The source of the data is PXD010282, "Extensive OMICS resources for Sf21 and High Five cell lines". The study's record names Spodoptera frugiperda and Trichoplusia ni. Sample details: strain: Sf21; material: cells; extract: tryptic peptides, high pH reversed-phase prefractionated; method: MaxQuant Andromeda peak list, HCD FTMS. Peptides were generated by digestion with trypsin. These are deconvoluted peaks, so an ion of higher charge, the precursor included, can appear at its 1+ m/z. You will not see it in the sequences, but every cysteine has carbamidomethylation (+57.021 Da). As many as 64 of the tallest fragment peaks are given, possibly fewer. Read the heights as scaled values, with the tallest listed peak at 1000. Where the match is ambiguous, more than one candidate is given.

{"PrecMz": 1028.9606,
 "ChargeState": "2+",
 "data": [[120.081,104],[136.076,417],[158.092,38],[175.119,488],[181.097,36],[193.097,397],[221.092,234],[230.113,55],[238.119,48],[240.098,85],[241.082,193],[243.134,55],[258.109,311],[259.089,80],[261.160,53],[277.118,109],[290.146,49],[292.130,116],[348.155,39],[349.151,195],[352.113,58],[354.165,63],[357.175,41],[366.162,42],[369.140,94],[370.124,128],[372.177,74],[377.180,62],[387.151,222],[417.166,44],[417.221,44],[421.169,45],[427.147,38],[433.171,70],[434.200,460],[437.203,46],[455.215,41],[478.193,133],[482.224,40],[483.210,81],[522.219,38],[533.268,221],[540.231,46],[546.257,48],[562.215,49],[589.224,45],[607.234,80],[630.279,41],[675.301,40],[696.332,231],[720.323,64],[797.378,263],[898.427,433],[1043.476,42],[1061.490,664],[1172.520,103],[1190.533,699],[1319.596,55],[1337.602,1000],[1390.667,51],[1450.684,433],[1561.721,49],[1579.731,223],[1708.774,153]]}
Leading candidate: GYQEELFEYTTYVGSDR
Certainty: confident
Molecular formula: C92H129N21O33
Calculated monoisotopic mass: 2055.9062 Da
Share of listed intensity explained: 86%
Backbone bonds with an ion: 15 of 16
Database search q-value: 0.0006
Observed mass: 2055.907 Da
Stretches of unproven order: G1-Y2
Identified fragments:
  120.08 Imm-F
  136.08 Imm-Y
  158.09 y1-17
  175.12 y1
  193.10 a2
  221.09 b2
  230.11 int QE-28
  240.10 int QE-18
  243.13 int EL
  258.11 int QE
  261.16 int LF
  277.12 int FE
  290.15 y2
  292.13 int YQ
  349.15 b3
  354.17 int EEL-18
  369.14 int QEE-18
  372.18 int EEL
  377.18 y3
  387.15 int QEE
  421.17 int YQE
  434.20 y4
  478.19 b4
  533.27 y5
  589.22 b5-18
  607.23 b5
  696.33 y6
  720.32 b6
  797.38 y7
  898.43 y8
  1043.48 y9-18
  1061.49 y9
  1172.52 y10-18
  1190.53 y10
  1319.60 y11-18
  1337.60 y11
  1450.68 y12
  1561.72 y13-18
  1579.73 y13
  1708.77 y14